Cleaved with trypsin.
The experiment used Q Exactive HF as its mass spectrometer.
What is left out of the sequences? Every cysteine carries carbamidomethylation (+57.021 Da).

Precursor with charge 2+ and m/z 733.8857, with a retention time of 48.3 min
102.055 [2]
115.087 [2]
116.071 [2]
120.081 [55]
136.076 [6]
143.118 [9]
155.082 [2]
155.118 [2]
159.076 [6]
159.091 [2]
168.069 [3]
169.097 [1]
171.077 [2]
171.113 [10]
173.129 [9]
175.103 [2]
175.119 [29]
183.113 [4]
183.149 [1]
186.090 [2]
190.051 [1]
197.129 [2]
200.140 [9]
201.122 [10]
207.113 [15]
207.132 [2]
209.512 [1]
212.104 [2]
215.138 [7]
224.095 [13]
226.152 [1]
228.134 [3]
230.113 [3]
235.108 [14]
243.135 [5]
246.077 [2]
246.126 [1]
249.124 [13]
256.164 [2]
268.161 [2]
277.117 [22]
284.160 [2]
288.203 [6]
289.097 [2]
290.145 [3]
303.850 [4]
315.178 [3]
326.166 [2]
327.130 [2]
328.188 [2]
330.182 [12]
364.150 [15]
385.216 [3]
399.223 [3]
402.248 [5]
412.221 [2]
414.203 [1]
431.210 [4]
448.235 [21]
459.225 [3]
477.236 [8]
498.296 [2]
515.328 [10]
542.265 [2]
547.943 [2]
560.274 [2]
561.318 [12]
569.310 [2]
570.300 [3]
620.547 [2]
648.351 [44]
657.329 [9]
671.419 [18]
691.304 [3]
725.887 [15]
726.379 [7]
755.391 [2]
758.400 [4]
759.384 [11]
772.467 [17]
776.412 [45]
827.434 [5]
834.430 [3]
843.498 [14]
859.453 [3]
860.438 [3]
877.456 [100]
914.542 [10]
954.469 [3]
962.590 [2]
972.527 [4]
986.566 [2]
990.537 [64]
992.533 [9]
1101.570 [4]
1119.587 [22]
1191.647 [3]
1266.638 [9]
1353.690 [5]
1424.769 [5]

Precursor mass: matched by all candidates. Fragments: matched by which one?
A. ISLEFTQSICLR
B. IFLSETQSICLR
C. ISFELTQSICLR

C, that is, ISFELTQSICLR. The b and y ions that match come to 10 for A, 8 for B and 13 for C.

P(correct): 99%
Matched peaks: y1 at 175.119 | y2 at 288.203 | y3 at 448.235 | y4 at 561.318 | y5 at 648.351 | y6 at 776.412 | y7 at 877.456 | y8 at 990.537 | y9 at 1119.587 | y10 at 1266.638 | y11 at 1353.690 | b2 at 201.122 | b4 at 477.236 | y3-NH3 at 431.210 | y6-H2O at 758.400 | y6-NH3 at 759.384 | y7-H2O at 859.453 | y7-NH3 at 860.438 | y8-H2O at 972.527 | y9-H2O at 1101.570 | b2-H2O at 183.113 | b3-H2O at 330.182 | b4-H2O at 459.225 | a2 at 173.129 | int(LT-H2O) at 197.129 | int(SF-CO) at 207.113 | int(TQ-H2O) at 212.104 | int(LT) at 215.138 | int(TQ) at 230.113 | int(SF) at 235.108 | int(EL) at 243.135 | int(FE-CO) at 249.124 | int(FE) at 277.117 | int(SFE) at 364.150 | immonium E at 102.055 | immonium F at 120.081